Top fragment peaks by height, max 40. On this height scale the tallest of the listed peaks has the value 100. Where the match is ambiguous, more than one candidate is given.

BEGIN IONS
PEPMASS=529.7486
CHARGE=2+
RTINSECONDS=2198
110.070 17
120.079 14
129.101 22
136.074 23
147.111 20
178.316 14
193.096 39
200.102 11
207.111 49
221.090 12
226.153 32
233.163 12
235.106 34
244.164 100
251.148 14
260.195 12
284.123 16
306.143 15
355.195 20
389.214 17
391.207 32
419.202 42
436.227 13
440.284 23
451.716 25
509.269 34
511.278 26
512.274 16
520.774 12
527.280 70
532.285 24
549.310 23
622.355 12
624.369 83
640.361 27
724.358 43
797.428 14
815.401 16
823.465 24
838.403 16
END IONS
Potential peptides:
#1 GYNPDHVEK - 95%
Modified residues: none
Elemental formula: C46H67N13O16
Calculated monoisotopic mass: 1057.4829 Da
Precursor error: -0.2 ppm
Bond coverage: 4 of 8
Peak annotations: 110.070 = Imm-H; 129.101 = y1-H2O; 136.074 = Imm-Y; 147.111 = y1; 193.096 = a2; 221.090 = b2; 512.274 = y4; 724.358 = y6; 838.403 = y7

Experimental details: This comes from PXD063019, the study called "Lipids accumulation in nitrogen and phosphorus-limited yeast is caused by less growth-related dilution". Species in the dataset: Yarrowia lipolytica and Rhodotorula toruloides. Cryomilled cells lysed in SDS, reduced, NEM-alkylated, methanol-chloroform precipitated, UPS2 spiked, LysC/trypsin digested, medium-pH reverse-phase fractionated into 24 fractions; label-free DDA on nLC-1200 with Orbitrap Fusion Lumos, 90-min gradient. Experimental condition: strain: IFO0880; material: cells; method: label-free data-dependent acquisition, Orbitrap Fusion Lumos. Enzyme used for proteolysis: trypsin. MS/MS fragmentation: HCD.